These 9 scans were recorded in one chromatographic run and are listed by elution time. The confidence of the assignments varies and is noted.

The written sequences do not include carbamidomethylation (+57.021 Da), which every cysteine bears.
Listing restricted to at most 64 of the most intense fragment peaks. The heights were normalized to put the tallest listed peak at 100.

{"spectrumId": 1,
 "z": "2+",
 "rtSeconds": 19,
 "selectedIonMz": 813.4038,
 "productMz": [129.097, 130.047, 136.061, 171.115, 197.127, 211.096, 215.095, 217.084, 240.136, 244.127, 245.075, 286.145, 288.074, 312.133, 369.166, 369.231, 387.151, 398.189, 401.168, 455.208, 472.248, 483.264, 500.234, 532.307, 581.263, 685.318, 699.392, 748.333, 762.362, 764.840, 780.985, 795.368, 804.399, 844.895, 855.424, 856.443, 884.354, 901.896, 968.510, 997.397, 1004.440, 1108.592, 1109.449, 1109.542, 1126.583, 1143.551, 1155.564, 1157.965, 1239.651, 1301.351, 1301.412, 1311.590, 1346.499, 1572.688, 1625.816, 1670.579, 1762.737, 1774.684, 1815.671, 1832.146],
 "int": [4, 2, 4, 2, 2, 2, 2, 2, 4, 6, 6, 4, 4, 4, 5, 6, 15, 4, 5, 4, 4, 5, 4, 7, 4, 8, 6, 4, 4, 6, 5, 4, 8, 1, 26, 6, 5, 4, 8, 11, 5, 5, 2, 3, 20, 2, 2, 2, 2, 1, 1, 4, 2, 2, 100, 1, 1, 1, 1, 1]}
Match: VDGDIGTIGISDHAQK (strong)
Formula: C68H112N20O26
Mass error: -7.8 ppm
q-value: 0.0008
Neutral mass: 1624.793 Da
What each peak is:
855.424  y8
1126.583  y11
387.151  b4
804.399  parent-H2O^2
685.318  y6
968.510  y9
244.127  a3
483.264  y4
1108.592  y11-H2O
500.234  b5
581.263  y5-NH3
1109.542  y11-NH3
1143.551  b12
1239.651  y12

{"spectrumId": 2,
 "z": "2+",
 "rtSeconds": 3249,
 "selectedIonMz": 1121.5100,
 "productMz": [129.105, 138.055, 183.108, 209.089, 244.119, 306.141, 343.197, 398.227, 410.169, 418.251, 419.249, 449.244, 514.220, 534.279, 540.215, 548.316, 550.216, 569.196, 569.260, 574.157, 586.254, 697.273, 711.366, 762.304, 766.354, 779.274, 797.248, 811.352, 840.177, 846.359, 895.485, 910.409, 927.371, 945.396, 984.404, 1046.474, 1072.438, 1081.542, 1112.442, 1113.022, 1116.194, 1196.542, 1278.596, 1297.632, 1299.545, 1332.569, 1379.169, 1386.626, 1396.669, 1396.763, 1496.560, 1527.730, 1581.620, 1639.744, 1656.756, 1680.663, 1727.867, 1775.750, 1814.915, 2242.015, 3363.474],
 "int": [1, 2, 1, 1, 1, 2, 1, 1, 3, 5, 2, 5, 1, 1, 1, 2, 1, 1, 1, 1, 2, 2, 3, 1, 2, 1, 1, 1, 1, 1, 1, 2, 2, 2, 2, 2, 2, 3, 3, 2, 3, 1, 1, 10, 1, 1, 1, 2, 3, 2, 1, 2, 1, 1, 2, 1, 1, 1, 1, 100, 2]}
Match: GTGPDSAEMVTDEGAIYVTSNK (strong)
Formula: C93H148N24O38S
Mass error: -2.3 ppm
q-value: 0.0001
Neutral mass: 2241.005 Da
What each peak is:
2242.015  parent
1297.632  y12
449.244  y4
1081.542  y10
1396.669  y13
410.169  b5-H2O
711.366  y6
586.254  b7
927.371  b10-H2O
945.396  b10
1527.730  y14
1656.756  y15
697.273  b8-H2O
895.485  y8
1639.744  y15-NH3
1775.750  b18-H2O

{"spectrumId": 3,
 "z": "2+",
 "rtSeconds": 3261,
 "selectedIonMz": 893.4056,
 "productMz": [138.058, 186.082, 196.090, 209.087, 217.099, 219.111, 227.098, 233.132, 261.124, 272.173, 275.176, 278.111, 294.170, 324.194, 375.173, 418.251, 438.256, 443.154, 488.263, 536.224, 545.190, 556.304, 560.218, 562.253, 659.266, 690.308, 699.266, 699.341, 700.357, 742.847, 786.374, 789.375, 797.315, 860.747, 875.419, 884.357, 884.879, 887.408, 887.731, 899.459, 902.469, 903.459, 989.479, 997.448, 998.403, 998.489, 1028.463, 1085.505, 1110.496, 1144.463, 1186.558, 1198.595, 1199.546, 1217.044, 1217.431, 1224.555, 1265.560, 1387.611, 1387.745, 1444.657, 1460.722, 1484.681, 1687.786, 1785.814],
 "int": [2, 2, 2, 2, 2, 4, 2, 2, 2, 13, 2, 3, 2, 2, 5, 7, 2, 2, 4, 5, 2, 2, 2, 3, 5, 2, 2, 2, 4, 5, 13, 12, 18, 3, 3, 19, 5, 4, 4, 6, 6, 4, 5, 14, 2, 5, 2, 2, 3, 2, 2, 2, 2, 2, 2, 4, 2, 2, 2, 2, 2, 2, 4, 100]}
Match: VSDPYNILSPSSSS(ph)PR (moderate); else VSDPYNILSPSS(ph)SSPR (very weak); else VSDPYNILSPSSS(ph)SPR (very weak)
These differ only in where the modification sits.
Neutral mass: 1784.797 Da
What each peak is (top candidate):
1785.814  parent
884.357  y8
797.315  y7
997.448  y9
786.374  y8-H3PO4
272.173  y2
789.375  b7
899.459  y9-H3PO4
902.469  b8
742.847  y13^2
659.266  b6-NH3
884.879  parent-NH3^2
989.479  b9
1224.555  y11
562.253  b5
699.341  y7-H3PO4
1387.611  y12
1484.681  y13

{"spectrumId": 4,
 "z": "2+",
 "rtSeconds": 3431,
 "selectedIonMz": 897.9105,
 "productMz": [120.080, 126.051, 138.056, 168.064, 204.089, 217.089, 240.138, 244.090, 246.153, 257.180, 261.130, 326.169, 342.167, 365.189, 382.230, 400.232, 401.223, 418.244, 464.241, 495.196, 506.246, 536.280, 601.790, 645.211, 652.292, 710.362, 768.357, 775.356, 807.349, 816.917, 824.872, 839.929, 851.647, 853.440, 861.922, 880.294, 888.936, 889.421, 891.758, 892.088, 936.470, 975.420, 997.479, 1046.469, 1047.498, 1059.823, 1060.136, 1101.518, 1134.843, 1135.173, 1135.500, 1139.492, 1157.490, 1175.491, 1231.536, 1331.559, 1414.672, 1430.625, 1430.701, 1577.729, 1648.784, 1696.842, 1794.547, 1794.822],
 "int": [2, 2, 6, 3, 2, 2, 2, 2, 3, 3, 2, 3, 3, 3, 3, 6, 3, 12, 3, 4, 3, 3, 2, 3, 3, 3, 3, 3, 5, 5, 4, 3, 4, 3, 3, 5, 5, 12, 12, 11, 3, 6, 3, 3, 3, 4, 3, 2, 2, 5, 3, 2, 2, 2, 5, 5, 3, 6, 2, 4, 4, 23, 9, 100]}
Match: ILS(ph)GLGQAADGHMAM(ox)AR (weak); else ILS(ph)GLGQAADGHM(ox)AMAR (weak)
These differ only in where the modification sits.
Neutral mass: 1793.806 Da
What each peak is (top candidate):
1794.822  parent
975.420  y9
400.232  y4-CH4SO
1231.536  y12
1331.559  b13
1046.469  y10
246.153  y2
1157.490  y11-NH3

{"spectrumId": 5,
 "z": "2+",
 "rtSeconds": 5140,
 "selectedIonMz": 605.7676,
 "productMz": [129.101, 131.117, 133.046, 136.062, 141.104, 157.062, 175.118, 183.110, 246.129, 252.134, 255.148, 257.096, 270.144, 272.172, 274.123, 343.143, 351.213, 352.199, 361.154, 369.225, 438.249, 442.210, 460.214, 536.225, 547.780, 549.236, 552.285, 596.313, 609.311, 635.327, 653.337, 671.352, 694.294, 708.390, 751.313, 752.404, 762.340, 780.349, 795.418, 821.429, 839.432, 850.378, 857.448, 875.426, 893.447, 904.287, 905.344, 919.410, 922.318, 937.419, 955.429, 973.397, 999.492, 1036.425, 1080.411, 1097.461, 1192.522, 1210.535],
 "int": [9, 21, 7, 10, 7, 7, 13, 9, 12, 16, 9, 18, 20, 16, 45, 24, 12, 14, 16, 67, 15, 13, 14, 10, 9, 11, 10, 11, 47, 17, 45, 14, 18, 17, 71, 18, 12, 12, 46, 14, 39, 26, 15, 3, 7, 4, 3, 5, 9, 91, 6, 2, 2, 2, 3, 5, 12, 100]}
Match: LCSVGGTS(ph)PPR (very strong)
Formula: C46H80N15O19PS
Mass error: -0.6 ppm
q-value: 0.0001
Neutral mass: 1209.521 Da
What each peak is:
1210.535  parent
937.419  y9
751.313  y7
369.225  y3
274.123  b2
653.337  y7-H3PO4
839.432  y9-H3PO4
850.378  y8
343.143  b3-H2O
752.404  y8-H3PO4
694.294  y6
361.154  b3
272.172  y2
438.249  y4-H3PO4
460.214  b4
352.199  y3-NH3
442.210  b4-H2O
175.118  y1
246.129  a2
351.213  y3-H2O
549.236  y10^2
596.313  y6-H3PO4
536.225  y4
255.148  y2-NH3
919.410  y9-H2O
1097.461  y10
1080.411  y10-NH3
1036.425  b10

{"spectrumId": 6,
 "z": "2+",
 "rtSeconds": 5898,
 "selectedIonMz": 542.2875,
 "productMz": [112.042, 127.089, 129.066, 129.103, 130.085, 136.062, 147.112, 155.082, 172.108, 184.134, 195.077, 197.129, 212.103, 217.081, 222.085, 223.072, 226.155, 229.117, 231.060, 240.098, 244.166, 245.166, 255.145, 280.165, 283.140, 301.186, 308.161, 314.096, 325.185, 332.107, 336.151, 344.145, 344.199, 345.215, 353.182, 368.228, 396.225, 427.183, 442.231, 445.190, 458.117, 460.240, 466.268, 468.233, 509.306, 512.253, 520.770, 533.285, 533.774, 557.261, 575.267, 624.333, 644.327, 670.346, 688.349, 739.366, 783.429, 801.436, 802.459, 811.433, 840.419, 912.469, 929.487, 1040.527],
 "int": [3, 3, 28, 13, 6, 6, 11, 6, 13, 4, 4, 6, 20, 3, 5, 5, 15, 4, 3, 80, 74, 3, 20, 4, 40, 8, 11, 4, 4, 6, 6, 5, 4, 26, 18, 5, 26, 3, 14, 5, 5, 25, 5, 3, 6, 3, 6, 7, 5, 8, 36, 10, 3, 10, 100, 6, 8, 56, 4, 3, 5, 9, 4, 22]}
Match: AVAGPLPEDSK (weak)
Neutral mass: 1082.560 Da
What each peak is:
688.349  y6
575.267  y5
396.225  b5
129.103  y1-H2O
147.112  y1
670.346  y6-H2O
557.261  y5-H2O
533.285  parent-H2O^2
130.085  y1-NH3
509.306  b6
332.107  int(EDS)
368.228  a5
533.774  parent-NH3^2
325.185  int(VAGP)
314.096  int(EDS-H2O)

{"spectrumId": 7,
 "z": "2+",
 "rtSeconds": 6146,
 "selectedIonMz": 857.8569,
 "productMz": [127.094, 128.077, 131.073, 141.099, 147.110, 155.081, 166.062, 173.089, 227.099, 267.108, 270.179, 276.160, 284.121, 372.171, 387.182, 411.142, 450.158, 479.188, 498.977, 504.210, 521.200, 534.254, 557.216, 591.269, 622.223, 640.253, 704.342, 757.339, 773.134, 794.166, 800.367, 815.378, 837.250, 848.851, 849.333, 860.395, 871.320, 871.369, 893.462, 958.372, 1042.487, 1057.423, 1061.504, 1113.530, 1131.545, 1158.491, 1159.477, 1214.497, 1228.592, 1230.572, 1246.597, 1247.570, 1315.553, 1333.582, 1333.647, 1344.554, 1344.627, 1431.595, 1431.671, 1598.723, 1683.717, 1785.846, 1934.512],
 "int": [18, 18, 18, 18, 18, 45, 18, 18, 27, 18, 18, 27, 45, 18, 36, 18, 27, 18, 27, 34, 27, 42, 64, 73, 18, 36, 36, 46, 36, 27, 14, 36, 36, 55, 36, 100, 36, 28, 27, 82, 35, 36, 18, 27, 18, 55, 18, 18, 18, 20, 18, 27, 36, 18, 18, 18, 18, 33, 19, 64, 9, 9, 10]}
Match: GPESDATVS(ph)SIGEEEK (moderate); else GPESDATVSS(ph)IGEEEK (very weak)
These differ only in where the modification sits.
Neutral mass: 1713.699 Da
What each peak is (top candidate):
860.395  y8-H3PO4
958.372  y8
591.269  y5
557.216  b6
848.851  parent-H2O^2
1158.491  y10
757.339  b8
155.081  b2
284.121  b3
387.182  y3-H2O
640.253  b7-H2O
704.342  y6
849.333  parent-NH3^2
1431.595  y13
276.160  y2
147.110  y1
1131.545  y11-H3PO4
1246.597  y12-H3PO4
1344.554  y12

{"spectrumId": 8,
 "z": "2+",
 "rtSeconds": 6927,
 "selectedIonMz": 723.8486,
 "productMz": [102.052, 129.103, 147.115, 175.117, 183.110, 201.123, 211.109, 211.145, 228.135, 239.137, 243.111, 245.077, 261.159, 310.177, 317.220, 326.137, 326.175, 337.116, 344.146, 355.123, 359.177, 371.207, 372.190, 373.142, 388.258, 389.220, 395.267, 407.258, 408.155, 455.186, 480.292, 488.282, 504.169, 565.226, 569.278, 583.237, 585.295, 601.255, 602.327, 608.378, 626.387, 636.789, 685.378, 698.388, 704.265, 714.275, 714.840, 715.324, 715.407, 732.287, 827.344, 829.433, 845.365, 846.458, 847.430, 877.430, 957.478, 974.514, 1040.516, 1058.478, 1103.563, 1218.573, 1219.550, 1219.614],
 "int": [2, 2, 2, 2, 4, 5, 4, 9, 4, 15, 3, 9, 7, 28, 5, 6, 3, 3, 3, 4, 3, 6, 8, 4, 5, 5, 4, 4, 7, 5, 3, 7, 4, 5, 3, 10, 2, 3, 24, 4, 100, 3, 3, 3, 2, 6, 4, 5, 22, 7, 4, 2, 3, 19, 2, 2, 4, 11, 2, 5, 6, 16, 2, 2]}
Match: EVDEQMINVQNK (weak); else EVDEQMLNVQNK (weak)
The sequence fits with Ile and with Leu.
Neutral mass: 1445.683 Da
What each peak is (top candidate):
602.327  y5
715.407  y6
846.458  y7
1218.573  y10
974.514  y8
583.237  b5-H2O
245.077  int(DE)
372.190  y3-NH3
488.282  y4
261.159  y2
732.287  b6
371.207  y3-H2O
1103.563  y9
326.137  b3-H2O
714.275  b6-H2O
201.123  a2
715.324  parent-NH3^2
389.220  y3
1058.478  b9
455.186  b4-H2O
228.135  int(IN)
714.840  parent-H2O^2
211.109  b2-H2O
957.478  y8-NH3
243.111  int(QN)
359.177  int(MIN)
845.365  b7
344.146  b3
601.255  b5
698.388  y6-NH3
147.115  y1
129.103  y1-H2O
585.295  y5-NH3
829.433  y7-NH3

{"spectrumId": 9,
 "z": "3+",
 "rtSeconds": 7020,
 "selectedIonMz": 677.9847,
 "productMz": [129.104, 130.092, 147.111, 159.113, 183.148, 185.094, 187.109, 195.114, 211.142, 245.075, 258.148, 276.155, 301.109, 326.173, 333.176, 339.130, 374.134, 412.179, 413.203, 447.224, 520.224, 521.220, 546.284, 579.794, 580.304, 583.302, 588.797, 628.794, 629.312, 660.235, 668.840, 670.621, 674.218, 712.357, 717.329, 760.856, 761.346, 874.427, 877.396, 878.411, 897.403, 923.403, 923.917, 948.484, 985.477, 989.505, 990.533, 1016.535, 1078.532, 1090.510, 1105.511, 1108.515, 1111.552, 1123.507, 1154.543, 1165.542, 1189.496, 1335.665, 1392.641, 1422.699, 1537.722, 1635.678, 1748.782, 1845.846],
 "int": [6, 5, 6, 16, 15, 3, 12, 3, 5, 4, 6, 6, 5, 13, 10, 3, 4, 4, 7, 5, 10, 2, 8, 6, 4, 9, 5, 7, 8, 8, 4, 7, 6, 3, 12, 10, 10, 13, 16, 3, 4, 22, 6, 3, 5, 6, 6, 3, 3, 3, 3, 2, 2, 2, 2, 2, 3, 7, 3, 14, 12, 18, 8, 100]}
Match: SVPLDSPPRPSS(ph)ADVNGEK (weak); else SVPLDSPPRPS(ph)SADVNGEK (weak)
These differ only in where the modification sits.
Neutral mass: 2030.932 Da
What each peak is (top candidate):
1845.846  y17
1635.678  y15
159.113  a2
1422.699  y14-H3PO4
326.173  int(PLD)
874.427  y17-H3PO4^2
1537.722  y15-H3PO4
187.109  b2
717.329  y13^2
760.856  y14^2
333.176  y3
546.284  y5
1748.782  y16
413.203  int(PLDS)
1335.665  y13-H3PO4
129.104  y1-H2O
147.111  y1
258.148  y2-H2O
276.155  y2
447.224  y4
985.477  y10-H3PO4
185.094  int(SP)
195.114  int(PP)

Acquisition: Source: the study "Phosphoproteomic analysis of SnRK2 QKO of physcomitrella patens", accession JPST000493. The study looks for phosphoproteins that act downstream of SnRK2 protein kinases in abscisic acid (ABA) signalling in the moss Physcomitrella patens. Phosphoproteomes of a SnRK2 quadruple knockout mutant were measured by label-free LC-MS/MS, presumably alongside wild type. The proteins had been digested by trypsin. Recorded on TripleTOF 5600.